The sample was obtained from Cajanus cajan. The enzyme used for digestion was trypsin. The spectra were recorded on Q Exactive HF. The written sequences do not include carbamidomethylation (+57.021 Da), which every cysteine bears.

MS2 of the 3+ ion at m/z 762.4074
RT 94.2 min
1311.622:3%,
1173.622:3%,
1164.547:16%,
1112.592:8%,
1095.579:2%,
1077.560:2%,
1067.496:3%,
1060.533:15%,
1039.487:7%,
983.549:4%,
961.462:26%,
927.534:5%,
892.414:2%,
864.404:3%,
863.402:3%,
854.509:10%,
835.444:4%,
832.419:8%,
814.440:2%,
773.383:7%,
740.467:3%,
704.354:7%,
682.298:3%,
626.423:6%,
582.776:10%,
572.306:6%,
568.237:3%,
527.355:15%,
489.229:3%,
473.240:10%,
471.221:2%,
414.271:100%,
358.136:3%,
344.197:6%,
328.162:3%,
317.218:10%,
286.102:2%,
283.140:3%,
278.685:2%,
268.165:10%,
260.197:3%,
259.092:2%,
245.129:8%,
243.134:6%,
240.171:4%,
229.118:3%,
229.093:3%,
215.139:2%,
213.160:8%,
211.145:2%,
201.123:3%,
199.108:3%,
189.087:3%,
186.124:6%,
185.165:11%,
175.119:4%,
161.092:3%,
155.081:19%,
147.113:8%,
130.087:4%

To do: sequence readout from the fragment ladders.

Precursor (3+) at m/z 762.4074: neutral mass 2284.200 Da.

Start at 19.018 (water plus a proton) and follow the y series from the C-terminus:
y1 147.113: +128.095 = K
y2 260.197: +113.084 = L/I
y3 317.218: +57.021 = G
y4 414.271: +97.053 = P
y5 527.355: +113.084 = L/I
y6 626.423: +99.068 = V
y7 740.467: +114.044 = N
y8 854.509: +114.042 = N
y9 983.549: +129.040 = E
y10 1112.592: +129.043 = E
Remaining mass between the last y ion and MH+: 1172.62 = a stretch that the mass alone does not identify

Start at 1.007 (a proton) and follow the b series from the N-terminus:
b2 189.087: +188.080 = a gap (could be G + M, or S + T, in either order)
b? 489.229: +300.142 = a gap (could be H + Y, or N + W, in either order)
b? 832.419: +343.190 = a stretch that the mass alone does not identify
b? 961.462: +129.043 = E
b? 1060.533: +99.071 = V
b? 1173.622: +113.089 = L/I

These singly charged ions give only part of the sequence: (188.080 Da)(300.142 Da)(343.190 Da)EVLEENNVLPGLK. L = Leu or Ile.

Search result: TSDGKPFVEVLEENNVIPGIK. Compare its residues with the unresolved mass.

188.080 Da is TS, whose residues add up to 188.080.
300.142 Da is DGK, whose residues add up to 300.143.
343.190 Da is PFV, whose residues add up to 343.190.
Its calculated mass is 2284.195 Da, and the precursor gives 2284.200.

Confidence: 99%
What each peak is: 130.087 is y1-NH3+ | 147.113 is y1+ | 155.081 is int PG | 161.092 is a2+ | 185.165 is int VL-CO | 186.124 is int GK | 189.087 is b2+ | 201.123 is int VE-CO | 211.145 is int IP | 213.160 is int VL | 215.139 is int LE-CO | 229.093 is int NN | 229.118 is int VE | 243.134 is int LE | 245.129 is int PF | 259.092 is int EE | 260.197 is y2+ | 268.165 is int IPG | 286.102 is b3-H2O+ | 317.218 is y3+ | 328.162 is int NNV | 344.197 is int PFV | 358.136 is int ENN | 414.271 is y4+ | 471.221 is b5-H2O+ | 473.240 is int PFVE | 489.229 is b5+ | 527.355 is y5+ | 572.306 is int PFVEV | 626.423 is y6+ | 740.467 is y7+ | 773.383 is b14++ | 832.419 is b8+ | 854.509 is y8+ | 961.462 is b9+ | 983.549 is y9+ | 1060.533 is b10+ | 1095.579 is y10-NH3+ | 1112.592 is y10+ | 1173.622 is b11+